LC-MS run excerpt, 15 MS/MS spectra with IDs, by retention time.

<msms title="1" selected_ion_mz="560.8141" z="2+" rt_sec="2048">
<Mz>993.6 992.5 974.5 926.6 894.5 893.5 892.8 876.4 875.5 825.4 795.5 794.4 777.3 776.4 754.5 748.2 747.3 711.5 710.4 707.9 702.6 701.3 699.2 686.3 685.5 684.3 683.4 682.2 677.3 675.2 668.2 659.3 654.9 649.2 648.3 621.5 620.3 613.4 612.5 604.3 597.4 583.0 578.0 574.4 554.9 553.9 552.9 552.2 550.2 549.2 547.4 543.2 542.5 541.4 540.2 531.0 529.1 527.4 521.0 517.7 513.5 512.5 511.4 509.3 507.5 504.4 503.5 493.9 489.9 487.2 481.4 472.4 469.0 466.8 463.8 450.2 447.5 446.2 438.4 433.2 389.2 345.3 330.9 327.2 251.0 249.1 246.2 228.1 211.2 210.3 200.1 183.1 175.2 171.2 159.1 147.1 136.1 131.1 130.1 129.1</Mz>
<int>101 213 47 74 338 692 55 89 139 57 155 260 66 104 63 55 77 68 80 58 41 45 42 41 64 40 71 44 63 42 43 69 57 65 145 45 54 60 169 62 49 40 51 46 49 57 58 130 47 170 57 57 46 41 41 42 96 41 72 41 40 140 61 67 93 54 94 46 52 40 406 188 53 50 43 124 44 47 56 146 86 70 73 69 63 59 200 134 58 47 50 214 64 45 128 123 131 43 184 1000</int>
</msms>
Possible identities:
  KVVGCSCVVVK (0.90)
Peak labels:
147.1	y1
246.2	y2
345.3	y3
547.4	y5
794.4	y8
893.5	y9
992.5	y10
228.1	b2
487.2	b5
574.4	b6
677.3	b7
776.4	b8
875.5	b9
129.1	y1-18
210.3	b2-18
211.2	b2-17
659.3	b7-18
200.1	a2
552.2	p-18^2
795.5	y8 isotope
894.5	y9 isotope
993.6	y10 isotope

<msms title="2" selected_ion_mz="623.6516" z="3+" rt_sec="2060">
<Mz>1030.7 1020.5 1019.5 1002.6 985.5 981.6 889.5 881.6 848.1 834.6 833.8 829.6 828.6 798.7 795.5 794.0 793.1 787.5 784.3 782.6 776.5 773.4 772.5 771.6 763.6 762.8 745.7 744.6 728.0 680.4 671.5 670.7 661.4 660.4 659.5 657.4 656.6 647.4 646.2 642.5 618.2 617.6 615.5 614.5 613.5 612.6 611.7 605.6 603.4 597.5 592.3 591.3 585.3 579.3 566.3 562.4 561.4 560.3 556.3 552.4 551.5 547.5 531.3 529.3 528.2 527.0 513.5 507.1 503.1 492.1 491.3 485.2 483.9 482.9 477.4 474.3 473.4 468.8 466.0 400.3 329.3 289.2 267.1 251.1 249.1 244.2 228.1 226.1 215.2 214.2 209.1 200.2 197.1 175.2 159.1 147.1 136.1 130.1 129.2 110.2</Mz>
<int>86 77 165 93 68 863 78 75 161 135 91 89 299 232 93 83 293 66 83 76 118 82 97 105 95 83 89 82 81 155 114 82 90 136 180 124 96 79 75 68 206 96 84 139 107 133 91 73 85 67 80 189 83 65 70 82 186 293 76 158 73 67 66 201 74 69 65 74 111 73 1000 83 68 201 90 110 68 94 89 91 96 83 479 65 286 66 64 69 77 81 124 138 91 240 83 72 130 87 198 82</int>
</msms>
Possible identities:
  GRAPCAGPSREEELAAVR (0.90)
Peak labels:
175.2	y1
529.3	y5
787.5	y7
657.4	y12^2
744.6	y14^2
793.1	y15^2
828.6	y16^2
214.2	b2
485.2	b5
556.3	b6
477.4	b10^2
762.8	b15^2
798.7	b16^2
848.1	b17^2
197.1	b2-17
267.1	b3-18

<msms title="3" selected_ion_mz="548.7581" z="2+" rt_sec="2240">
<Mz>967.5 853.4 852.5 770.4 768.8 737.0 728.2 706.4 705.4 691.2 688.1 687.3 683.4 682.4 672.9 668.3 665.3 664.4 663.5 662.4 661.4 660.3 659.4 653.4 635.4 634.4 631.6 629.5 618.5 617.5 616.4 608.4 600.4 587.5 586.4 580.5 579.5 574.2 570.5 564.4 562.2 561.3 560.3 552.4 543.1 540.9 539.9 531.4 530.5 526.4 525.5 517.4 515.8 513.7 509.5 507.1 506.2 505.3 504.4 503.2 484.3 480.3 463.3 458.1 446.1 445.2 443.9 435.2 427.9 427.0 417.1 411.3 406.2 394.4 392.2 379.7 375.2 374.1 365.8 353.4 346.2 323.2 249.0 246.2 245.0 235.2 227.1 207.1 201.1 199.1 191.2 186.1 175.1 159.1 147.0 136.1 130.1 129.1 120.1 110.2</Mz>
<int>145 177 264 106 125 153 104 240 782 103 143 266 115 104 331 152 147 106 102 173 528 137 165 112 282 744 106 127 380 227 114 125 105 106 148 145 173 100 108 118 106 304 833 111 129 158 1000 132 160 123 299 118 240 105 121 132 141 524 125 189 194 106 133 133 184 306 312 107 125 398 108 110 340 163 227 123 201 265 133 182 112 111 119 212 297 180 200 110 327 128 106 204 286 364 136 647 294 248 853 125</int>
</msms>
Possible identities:
  EDFAEVCKR (0.90)
Peak labels:
175.1	y1
406.2	y3
505.3	y4
634.4	y5
705.4	y6
353.4	y6^2
852.5	y7
427.0	y7^2
967.5	y8
245.0	b2
392.2	b3
463.3	b4
691.2	b6
227.1	b2-18
374.1	b3-18
445.2	b4-18
574.2	b5-18
539.9	p-18^2
120.1	imm F
506.2	y4 isotope
635.4	y5 isotope
706.4	y6 isotope
853.4	y7 isotope

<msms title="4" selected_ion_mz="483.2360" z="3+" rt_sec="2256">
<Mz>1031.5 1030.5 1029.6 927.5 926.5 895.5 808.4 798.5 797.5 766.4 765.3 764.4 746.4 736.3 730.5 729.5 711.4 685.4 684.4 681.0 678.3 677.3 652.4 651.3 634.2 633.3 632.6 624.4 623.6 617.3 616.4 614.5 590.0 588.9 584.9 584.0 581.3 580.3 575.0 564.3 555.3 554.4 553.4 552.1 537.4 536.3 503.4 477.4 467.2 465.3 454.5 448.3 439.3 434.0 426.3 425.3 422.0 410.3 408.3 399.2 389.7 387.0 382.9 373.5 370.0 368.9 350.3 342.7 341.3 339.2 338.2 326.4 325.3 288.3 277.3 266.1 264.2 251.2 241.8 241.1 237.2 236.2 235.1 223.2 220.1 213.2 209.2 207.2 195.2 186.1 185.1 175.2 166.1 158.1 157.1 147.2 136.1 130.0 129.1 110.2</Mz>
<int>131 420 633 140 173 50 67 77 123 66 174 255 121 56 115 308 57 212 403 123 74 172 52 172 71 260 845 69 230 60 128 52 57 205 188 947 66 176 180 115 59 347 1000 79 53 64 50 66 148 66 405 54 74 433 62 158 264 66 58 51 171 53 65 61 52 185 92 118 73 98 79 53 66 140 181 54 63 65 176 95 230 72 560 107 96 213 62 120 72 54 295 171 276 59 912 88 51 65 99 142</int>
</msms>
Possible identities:
  SPPHCELMAGHLR (0.90)
Peak labels:
175.2	y1
288.3	y2
425.3	y3
213.2	y3^2
241.8	y4^2
553.4	y5
277.3	y5^2
684.4	y6
342.7	y6^2
797.5	y7
399.2	y7^2
926.5	y8
1029.6	y9
584.0	y10^2
632.6	y11^2
681.0	y12^2
454.5	y12^3
185.1	b2
651.3	b6
764.4	b7
382.9	b7^2
895.5	b8
408.3	y3-17
465.3	y4-17
536.3	y5-17
575.0	y10-18^2
264.2	b3-18
746.4	b7-18
157.1	a2 or y1-18
110.2	imm H
426.3	y3 isotope
554.4	y5 isotope
652.4	b6 isotope
685.4	y6 isotope
798.5	y7 isotope
1030.5	y9 isotope

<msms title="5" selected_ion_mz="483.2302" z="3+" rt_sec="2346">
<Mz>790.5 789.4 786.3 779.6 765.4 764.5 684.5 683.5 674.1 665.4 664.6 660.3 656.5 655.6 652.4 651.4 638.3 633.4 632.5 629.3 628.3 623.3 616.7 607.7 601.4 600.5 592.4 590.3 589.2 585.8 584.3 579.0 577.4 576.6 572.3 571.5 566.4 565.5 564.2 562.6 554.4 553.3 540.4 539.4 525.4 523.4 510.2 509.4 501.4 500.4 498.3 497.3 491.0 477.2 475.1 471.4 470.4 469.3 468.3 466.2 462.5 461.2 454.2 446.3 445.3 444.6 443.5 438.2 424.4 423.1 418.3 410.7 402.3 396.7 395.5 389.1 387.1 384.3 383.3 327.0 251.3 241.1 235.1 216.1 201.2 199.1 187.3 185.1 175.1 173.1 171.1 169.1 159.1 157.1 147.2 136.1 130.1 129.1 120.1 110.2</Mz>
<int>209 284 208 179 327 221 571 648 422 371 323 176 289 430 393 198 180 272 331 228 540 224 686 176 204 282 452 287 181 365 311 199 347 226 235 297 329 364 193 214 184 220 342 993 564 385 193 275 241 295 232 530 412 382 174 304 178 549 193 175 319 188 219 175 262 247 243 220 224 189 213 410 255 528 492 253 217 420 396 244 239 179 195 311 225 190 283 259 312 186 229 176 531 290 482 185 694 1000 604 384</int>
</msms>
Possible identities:
  RAVGIWHCGSCMK (0.90)
Peak labels:
147.2	y1
468.3	y4
628.3	y6
765.4	y7
383.3	y7^2
384.3	b4
497.3	b5
683.5	b6
410.7	b7^2
462.5	b8^2
491.0	b9^2
585.8	b11^2
651.4	b12^2
129.1	a1 or y1-18
110.2	imm H
159.1	imm W
498.3	b5 isotope
629.3	y6 isotope

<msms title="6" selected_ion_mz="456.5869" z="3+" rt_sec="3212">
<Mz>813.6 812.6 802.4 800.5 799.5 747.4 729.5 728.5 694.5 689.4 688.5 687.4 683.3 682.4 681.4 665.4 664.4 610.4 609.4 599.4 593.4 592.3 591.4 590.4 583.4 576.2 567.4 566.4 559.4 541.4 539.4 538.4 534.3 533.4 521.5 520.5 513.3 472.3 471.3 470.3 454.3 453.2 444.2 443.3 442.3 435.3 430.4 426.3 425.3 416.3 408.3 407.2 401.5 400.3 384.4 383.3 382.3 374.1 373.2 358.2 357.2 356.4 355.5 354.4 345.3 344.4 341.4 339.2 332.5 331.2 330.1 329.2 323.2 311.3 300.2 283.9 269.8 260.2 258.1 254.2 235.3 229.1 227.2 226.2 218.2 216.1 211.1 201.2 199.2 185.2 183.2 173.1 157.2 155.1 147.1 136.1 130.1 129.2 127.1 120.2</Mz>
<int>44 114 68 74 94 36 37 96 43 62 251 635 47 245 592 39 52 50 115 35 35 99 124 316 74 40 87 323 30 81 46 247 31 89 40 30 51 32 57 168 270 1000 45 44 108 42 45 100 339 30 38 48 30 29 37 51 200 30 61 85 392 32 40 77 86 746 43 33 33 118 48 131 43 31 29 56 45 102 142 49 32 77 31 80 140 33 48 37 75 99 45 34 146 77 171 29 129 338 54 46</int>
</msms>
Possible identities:
  RPGAALDPGCVLAK (0.90)
Peak labels:
147.1	y1
218.2	y2
331.2	y3
430.4	y4
533.4	y5
590.4	y6
687.4	y7
344.4	y7^2
802.4	y8
254.2	b2
382.3	b4
453.2	b5
566.4	b6
681.4	b7
435.3	b5-18
226.2	a2
425.3	a5
538.4	a6
129.2	a1 or y1-18
383.3	b4 isotope
454.3	b5 isotope
534.3	y5 isotope
567.4	b6 isotope
591.4	y6 isotope
682.4	b7 isotope
688.5	y7 isotope

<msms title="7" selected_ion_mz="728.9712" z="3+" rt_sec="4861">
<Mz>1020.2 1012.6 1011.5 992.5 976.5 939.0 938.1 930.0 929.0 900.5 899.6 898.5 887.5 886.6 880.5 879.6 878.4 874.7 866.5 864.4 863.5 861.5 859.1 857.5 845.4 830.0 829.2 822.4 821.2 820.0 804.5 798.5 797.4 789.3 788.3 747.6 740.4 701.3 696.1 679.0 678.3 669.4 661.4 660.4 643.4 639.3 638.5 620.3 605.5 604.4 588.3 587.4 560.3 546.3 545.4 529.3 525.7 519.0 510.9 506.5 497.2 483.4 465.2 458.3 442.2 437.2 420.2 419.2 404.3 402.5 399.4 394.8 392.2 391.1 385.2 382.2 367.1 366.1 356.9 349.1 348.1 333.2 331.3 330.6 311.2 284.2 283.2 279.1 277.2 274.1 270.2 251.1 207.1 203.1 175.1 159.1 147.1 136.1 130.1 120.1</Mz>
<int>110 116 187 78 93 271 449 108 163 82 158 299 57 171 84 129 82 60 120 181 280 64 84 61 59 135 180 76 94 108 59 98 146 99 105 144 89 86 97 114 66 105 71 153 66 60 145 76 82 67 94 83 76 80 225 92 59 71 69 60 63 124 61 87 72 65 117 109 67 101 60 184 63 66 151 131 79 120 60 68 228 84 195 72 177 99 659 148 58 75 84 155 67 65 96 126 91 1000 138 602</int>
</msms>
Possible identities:
  FYCDYCDTYLTHDSPSVR (0.90)
Peak labels:
175.1	y1
274.1	y2
458.3	y4
545.4	y5
660.4	y6
797.4	y7
399.4	y7^2
898.5	y8
1011.5	y9
638.5	y11^2
696.1	y12^2
747.6	y13^2
829.2	y14^2
886.6	y15^2
938.1	y16^2
311.2	b2
643.4	y6-17
283.2	a2
120.1	imm F
136.1	imm Y
546.3	y5 isotope
661.4	y6 isotope
899.6	y8 isotope
1012.6	y9 isotope

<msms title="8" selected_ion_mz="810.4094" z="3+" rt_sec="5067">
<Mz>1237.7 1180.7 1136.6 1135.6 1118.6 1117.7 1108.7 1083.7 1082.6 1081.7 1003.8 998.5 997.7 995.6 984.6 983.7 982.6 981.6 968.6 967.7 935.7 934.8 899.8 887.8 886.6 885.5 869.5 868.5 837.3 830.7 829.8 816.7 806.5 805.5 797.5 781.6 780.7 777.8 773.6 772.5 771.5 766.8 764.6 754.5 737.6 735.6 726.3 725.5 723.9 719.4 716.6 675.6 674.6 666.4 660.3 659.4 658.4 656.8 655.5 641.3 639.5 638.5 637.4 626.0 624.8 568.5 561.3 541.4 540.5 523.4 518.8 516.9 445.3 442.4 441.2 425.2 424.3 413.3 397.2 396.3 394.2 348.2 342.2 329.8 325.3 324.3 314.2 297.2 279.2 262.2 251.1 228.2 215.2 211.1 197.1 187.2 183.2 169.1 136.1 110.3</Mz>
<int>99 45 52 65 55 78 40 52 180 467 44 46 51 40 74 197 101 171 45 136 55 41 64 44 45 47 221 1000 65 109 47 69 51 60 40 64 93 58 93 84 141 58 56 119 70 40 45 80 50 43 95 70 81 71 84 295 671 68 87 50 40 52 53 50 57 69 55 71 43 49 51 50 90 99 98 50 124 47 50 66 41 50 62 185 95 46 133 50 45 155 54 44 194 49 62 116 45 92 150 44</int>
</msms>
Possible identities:
  VPAGVQELTHCPDTPLLPPSDSR (0.90)
Peak labels:
262.2	y2
561.3	y5
658.4	y6
329.8	y6^2
771.5	y7
981.6	y9
1082.6	y10
1081.7	y20^2
197.1	b2
325.3	b4
424.3	b5
1135.6	b11
674.6	b13^2
773.6	b15^2
983.7	b19^2
641.3	y6-17
754.5	y7-17
169.1	a2
659.4	y6 isotope
772.5	y7 isotope
982.6	y9 isotope
1083.7	y10 isotope
1136.6	b11 isotope

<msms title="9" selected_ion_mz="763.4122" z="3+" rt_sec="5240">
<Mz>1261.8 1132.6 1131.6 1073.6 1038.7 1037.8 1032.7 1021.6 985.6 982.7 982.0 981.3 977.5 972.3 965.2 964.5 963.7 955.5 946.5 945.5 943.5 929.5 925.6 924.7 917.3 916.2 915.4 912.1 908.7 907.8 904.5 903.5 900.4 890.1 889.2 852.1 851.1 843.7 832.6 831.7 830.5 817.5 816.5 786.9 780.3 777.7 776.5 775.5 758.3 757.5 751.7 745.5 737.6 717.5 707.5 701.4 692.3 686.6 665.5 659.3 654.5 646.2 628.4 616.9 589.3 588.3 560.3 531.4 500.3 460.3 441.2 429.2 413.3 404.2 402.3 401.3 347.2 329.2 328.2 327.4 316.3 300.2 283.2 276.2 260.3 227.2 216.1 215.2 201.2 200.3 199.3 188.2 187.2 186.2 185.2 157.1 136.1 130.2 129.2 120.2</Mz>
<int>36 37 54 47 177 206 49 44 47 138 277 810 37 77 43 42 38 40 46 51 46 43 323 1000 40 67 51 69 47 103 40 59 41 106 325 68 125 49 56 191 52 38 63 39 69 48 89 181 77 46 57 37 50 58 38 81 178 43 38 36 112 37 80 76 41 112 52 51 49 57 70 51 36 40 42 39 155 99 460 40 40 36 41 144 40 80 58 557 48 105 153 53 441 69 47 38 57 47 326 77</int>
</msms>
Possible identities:
  DVIIADCGKIEVEKPFAIAKE (0.90)
Peak labels:
276.2	y2
347.2	y3
460.3	y4
531.4	y5
775.5	y7
903.5	y8
1032.7	y9
1131.6	y10
831.7	y15^2
889.2	y16^2
924.7	y17^2
981.3	y18^2
654.5	y18^3
1037.8	y19^2
692.3	y19^3
215.2	b2
328.2	b3
441.2	b4
187.2	a2
120.2	imm F
776.5	y7 isotope
904.5	y8 isotope
1132.6	y10 isotope

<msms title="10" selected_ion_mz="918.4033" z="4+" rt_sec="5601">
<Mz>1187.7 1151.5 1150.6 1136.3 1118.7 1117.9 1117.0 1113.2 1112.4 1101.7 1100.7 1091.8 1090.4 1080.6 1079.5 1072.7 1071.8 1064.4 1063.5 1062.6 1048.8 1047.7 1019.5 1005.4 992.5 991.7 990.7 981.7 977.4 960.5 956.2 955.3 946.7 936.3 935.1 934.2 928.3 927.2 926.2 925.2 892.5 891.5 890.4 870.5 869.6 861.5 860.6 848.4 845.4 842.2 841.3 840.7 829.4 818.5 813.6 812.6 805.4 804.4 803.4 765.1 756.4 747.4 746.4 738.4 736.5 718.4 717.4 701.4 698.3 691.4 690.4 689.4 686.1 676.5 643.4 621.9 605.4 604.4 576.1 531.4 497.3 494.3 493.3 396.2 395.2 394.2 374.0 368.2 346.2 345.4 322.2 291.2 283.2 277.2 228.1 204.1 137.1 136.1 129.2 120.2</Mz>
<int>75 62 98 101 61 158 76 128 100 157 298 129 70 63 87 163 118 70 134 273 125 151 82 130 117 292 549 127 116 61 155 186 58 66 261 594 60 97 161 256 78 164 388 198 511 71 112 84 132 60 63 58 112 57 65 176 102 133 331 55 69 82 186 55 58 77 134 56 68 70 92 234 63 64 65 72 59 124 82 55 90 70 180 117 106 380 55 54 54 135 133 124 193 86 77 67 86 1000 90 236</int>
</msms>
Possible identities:
  SAYPGQITSNMFCAGYLEGGKDSCQGDSGGPVVCSGK (0.90)
Peak labels:
204.1	y2
291.2	y3
394.2	y4
493.3	y5
689.4	y7
345.4	y7^2
746.4	y8
803.4	y9
890.4	y10
1005.4	y11
1062.6	y12
812.6	y17^2
869.6	y19^2
934.2	y20^2
990.7	y21^2
1100.7	y23^2
1136.3	y24^2
1187.7	y25^2
322.2	b3
604.4	b6
717.4	b7
818.5	b8
1019.5	b10
1150.6	b11
120.2	imm F
136.1	imm Y
395.2	y4 isotope
494.3	y5 isotope
605.4	b6 isotope
690.4	y7 isotope
718.4	b7 isotope
747.4	y8 isotope
804.4	y9 isotope
891.5	y10 isotope
1063.5	y12 isotope
1151.5	b11 isotope

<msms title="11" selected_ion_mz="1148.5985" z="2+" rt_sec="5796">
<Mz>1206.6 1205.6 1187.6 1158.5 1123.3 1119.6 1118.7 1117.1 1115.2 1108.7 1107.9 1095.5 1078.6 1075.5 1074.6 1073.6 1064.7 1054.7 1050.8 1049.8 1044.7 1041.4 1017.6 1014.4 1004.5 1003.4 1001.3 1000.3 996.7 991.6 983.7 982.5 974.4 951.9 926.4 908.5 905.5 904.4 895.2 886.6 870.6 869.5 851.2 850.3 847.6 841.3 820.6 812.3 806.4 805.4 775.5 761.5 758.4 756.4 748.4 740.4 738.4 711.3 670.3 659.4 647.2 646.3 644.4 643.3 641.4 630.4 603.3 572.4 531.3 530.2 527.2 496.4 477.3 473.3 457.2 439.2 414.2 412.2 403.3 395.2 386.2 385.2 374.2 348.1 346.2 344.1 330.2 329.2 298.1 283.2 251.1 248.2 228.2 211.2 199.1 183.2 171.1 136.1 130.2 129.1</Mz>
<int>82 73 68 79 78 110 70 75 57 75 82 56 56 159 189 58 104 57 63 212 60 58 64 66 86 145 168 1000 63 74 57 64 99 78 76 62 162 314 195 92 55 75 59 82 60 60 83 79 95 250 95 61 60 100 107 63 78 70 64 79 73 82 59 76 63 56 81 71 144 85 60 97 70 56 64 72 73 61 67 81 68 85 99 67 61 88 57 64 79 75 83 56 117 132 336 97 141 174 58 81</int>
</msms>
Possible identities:
  VVVPIYCTSFLAVEEDKQQK (0.90)
Peak labels:
403.3	y3
531.3	y4
646.3	y5
775.5	y6
904.4	y7
1003.4	y8
1074.6	y9
1187.6	y10
895.2	y15^2
1000.3	y17^2
1049.8	y18^2
199.1	b2
298.1	b3
395.2	b4
129.1	y1-18
385.2	y3-18
758.4	y6-17
756.4	b7-18
171.1	a2
136.1	imm Y
905.5	y7 isotope
1004.5	y8 isotope
1075.5	y9 isotope

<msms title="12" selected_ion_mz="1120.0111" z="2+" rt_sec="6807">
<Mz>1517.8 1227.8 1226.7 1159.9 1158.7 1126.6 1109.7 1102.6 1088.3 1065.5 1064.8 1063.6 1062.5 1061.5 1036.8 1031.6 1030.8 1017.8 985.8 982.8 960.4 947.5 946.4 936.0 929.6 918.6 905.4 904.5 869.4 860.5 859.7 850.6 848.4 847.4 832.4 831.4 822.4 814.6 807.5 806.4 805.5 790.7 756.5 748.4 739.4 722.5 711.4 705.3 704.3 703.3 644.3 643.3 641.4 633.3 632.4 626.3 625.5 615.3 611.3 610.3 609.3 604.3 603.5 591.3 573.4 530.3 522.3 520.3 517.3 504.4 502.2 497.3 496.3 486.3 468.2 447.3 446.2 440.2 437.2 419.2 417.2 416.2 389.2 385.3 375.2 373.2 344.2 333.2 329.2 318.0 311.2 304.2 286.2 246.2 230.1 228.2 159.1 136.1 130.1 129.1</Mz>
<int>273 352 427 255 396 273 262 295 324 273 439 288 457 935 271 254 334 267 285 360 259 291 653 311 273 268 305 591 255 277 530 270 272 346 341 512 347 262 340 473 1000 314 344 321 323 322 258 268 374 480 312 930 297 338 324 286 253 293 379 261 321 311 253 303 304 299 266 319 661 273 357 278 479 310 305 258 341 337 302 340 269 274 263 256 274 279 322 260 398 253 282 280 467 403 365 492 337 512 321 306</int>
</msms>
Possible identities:
  ISCLSFALDDLDDQADAAEAR (0.90)
Peak labels:
246.2	y2
375.2	y3
446.2	y4
517.3	y5
632.4	y6
703.3	y7
831.4	y8
946.4	y9
1061.5	y10
1517.8	y14
304.2	b3
417.2	b4
504.4	b5
722.5	b7
1065.5	b10
228.2	y2-18
615.3	y6-17
522.3	y10-18^2
286.2	b3-18
486.3	b5-18
633.3	b6-18
389.2	a4
832.4	y8 isotope
947.5	y9 isotope
1062.5	y10 isotope

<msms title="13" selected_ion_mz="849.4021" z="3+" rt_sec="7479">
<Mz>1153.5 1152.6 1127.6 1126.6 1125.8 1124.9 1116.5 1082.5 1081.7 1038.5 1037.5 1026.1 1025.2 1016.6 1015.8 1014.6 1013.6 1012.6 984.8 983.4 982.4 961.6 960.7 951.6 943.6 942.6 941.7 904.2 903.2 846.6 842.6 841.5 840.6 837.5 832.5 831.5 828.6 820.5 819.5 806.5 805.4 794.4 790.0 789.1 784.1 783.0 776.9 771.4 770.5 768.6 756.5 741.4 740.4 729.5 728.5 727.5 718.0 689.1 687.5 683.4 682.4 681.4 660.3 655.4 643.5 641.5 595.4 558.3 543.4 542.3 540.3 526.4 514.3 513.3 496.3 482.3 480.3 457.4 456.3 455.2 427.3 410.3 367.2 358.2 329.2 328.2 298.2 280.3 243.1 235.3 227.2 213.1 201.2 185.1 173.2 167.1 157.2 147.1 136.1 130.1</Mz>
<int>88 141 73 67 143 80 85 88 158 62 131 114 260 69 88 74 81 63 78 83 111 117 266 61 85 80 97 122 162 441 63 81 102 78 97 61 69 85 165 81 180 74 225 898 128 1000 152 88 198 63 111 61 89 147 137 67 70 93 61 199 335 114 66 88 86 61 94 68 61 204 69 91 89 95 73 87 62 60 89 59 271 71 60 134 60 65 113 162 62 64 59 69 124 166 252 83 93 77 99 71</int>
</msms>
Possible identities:
  SLPSLEDIDPDVLDSMHSLGCFR (0.90)
Peak labels:
482.3	y4
595.4	y5
682.4	y6
819.5	y7
410.3	y7^2
1037.5	y9
1152.6	y10
740.4	y13^2
789.1	y14^2
846.6	y15^2
903.2	y16^2
960.7	y17^2
1025.2	y18^2
1081.7	y19^2
783.0	y21^3
201.2	b2
298.2	b3
641.5	b12^2
157.2	y1-18
280.3	b3-18
367.2	b4-18
480.3	b5-18
689.1	b13-18^2
173.2	a2
820.5	y7 isotope
1038.5	y9 isotope
1153.5	y10 isotope

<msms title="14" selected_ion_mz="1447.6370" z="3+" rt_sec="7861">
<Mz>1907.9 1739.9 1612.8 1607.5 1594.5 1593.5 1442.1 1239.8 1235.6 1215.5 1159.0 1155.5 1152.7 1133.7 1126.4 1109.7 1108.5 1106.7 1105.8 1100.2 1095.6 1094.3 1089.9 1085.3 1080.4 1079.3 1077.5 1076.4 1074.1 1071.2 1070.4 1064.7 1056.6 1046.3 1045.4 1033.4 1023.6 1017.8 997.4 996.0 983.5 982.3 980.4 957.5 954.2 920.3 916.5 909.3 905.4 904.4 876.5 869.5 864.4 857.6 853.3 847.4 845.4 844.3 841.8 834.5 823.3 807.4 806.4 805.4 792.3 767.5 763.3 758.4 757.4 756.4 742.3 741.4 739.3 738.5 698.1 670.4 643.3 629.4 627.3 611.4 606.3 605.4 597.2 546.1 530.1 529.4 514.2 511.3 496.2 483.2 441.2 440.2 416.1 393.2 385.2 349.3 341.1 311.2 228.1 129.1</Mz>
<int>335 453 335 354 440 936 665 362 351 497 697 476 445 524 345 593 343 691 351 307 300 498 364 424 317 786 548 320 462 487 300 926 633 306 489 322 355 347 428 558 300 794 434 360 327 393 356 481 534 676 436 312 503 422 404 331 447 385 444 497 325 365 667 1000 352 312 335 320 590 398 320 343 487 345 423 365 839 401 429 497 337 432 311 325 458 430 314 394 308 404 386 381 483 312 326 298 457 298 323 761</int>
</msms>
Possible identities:
  KISSLSFTLEEEEEGGEEEEEAAMYEEEMEREEITTK (0.90)
Mods: none; Calculated mass: 4339.8883 Da; Explained intensity: 13%; Backbone bonds with an ion: 9 of 36; Residues the ladder does not order: K1-S4, S6-F7, L9-E10, E12-E19, E20-E30, R31-I34, T35-K37
Peak labels:
349.3	y3
876.5	y7
1109.7	y18^2
1079.3	y27^3
416.1	b4
529.4	b5
763.3	b7
864.4	b8
1106.7	b10
1235.6	b11
129.1	y1-18
311.2	b3-18

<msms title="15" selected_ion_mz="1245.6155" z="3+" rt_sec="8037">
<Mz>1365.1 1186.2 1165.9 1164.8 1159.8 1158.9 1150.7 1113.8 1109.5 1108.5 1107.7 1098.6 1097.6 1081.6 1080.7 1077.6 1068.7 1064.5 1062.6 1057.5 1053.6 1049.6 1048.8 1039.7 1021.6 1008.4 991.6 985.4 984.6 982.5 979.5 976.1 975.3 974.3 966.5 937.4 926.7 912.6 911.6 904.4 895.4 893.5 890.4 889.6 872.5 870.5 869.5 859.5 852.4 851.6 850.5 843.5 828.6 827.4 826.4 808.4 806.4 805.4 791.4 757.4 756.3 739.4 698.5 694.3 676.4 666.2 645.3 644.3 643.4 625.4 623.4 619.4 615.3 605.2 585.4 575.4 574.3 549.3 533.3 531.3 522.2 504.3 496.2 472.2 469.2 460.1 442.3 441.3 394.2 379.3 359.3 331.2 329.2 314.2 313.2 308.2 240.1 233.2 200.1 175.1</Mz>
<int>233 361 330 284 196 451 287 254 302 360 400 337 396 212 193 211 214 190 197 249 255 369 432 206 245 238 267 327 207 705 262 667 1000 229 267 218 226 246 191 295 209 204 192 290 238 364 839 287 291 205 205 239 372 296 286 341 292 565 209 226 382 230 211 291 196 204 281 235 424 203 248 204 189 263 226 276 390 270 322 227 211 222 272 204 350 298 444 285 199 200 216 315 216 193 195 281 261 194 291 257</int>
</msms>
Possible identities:
  EMAQYASNITSVLCQFPSQQIANILDSHAATLNR (0.90)
Peak labels:
175.1	y1
574.3	y5
645.3	y6
869.5	y8
984.6	y9
1097.6	y10
926.7	y17^2
975.3	y18^2
1048.8	y19^2
460.1	b4
623.4	b5
694.3	b6
895.4	b8
1008.4	b9
852.4	y8-17
605.2	b5-18
676.4	b6-18
233.2	a2
870.5	y8 isotope
1098.6	y10 isotope

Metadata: The sample was sourced from Homo sapiens. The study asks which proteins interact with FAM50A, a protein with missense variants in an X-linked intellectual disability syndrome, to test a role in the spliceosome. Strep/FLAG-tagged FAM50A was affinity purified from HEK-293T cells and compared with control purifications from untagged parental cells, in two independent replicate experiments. Recorded for this sample: strain: HEK-293T/17; material: cells, whole-cell extract; extract: streptavidin affinity purification, on-bead tryptic digest. Proteolytic enzyme: trypsin. Recorded with HCD fragmentation (instrument: Orbitrap Fusion). Low-resolution MS/MS; allow 0.5 m/z on fragment masses.